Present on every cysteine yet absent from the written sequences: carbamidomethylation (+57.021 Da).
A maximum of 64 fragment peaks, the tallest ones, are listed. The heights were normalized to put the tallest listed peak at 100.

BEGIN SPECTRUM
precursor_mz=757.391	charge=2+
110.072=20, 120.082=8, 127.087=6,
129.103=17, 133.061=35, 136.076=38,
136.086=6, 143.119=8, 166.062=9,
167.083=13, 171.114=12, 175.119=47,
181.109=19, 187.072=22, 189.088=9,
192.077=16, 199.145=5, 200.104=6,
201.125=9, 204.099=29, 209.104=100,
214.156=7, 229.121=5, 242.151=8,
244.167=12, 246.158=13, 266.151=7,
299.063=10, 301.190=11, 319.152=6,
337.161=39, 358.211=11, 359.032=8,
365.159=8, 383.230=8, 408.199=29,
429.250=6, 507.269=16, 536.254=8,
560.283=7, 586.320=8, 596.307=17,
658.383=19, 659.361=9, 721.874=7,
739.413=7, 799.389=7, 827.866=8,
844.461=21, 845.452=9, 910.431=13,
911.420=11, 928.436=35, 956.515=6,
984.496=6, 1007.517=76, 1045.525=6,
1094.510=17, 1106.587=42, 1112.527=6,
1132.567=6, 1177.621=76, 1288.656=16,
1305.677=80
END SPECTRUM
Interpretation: AHQAVYADILAADR
Assignment confidence: secure, 99%
Calculated monoisotopic mass: 1512.7685 Da; Share of listed intensity explained: 61%; Bond coverage: 8 of 13; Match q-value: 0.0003; Protein match: Mannitol dehydrogenase family protein (HWQ14_17275, A0A7H8UHV9); Organism: Enterobacter cloacae
Labelled peaks: 110.07 [imm(H)], 136.08 [imm(Y)], 143.12 [internal AV-CO], 171.11 [internal AV], 175.12 [y1], 181.11 [a2], 187.07 [internal AD], 200.10 [internal QA], 201.13 [internal DI-CO], 209.10 [b2], 229.12 [internal DI], 319.15 [b3-H2O], 337.16 [b3], 408.20 [b4], 507.27 [b5], 658.38 [y6], 721.87 [y13^2], 844.46 [y8], 1007.52 [y9], 1106.59 [y10], 1177.62 [y11], 1288.66 [y12-NH3], 1305.68 [y12]

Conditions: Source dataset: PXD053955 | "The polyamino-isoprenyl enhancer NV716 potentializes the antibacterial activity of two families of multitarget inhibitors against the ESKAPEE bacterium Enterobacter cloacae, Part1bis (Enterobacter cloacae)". The biological source of the sample is Enterobacter cloacae. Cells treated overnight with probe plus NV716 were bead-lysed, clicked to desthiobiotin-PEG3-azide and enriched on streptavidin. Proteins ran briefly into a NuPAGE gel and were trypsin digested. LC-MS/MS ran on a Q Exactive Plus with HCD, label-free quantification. The sample: strain: ATCC 23355; material: cell lysate; extract: streptavidin enrichment of click-labelled proteins. Cleaved with trypsin. Measured on Q Exactive Plus. Fragments with a clear isotope pattern were recalculated as singly charged ions.